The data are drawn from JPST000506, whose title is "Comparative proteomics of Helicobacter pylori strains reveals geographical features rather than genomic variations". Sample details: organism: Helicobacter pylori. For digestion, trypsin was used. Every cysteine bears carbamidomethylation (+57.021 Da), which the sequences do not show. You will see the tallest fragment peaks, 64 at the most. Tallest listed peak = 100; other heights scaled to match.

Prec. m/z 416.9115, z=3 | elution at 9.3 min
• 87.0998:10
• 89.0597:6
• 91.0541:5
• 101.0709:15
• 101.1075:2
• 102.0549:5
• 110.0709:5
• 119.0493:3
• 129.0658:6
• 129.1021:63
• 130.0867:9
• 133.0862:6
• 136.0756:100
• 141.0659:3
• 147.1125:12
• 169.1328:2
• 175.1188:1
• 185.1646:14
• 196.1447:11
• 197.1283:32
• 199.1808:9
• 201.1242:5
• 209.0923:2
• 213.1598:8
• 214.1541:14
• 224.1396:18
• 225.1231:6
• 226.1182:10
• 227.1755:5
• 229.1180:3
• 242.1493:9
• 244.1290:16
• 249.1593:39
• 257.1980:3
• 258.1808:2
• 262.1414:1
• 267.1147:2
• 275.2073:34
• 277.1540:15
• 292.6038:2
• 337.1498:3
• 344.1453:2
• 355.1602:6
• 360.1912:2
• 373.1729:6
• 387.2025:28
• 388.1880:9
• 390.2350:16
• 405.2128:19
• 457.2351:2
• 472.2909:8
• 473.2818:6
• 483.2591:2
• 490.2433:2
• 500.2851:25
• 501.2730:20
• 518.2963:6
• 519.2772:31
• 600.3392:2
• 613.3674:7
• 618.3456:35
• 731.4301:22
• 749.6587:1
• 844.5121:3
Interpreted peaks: 147.1125 -> y1+ +K, 275.2073 -> y2+ +K, 390.2350 -> y3+ +D, 519.2772 -> y4+ +E, 618.3456 -> y5+ +V, 731.4301 -> y6+ +L, 844.5121 -> y7+ +I, 242.1493 -> b2+ +QL, 405.2128 -> b3+ +Y, 518.2963 -> b4+ +I, 129.1021 -> y1-H2O+, 130.0867 -> y1-NH3+, 257.1980 -> y2-H2O+, 258.1808 -> y2-NH3+, 600.3392 -> y5-H2O+, 224.1396 -> b2-H2O+, 225.1231 -> b2-NH3+, 387.2025 -> b3-H2O+, 388.1880 -> b3-NH3+, 500.2851 -> b4-H2O+, 501.2730 -> b4-NH3+, 613.3674 -> b5-H2O+, 101.0709 -> a1+, 214.1541 -> a2+, 185.1646 -> internal LV-CO, 199.1808 -> internal IL-CO, 201.1242 -> internal VE-CO, 213.1598 -> internal LV, 227.1755 -> internal IL, 229.1180 -> internal VE, 244.1290 -> internal DK, 249.1593 -> internal LY-CO, 277.1540 -> internal LY, 344.1453 -> internal VED, 355.1602 -> internal EDK-H2O, 373.1729 -> internal EDK, 101.1075 -> imm K, 102.0549 -> imm E, 136.0756 -> imm Y
Best candidate: QLYILVEDKK - firm, 99%
Theoretical neutral mass: 1247.7125 Da; Share of listed intensity explained: 83%; Cleavages seen: 8 of 9; Protein: Putative biopolymer transport protein ExbD-like 2 (HP_1446, P64101); Residues: 120-129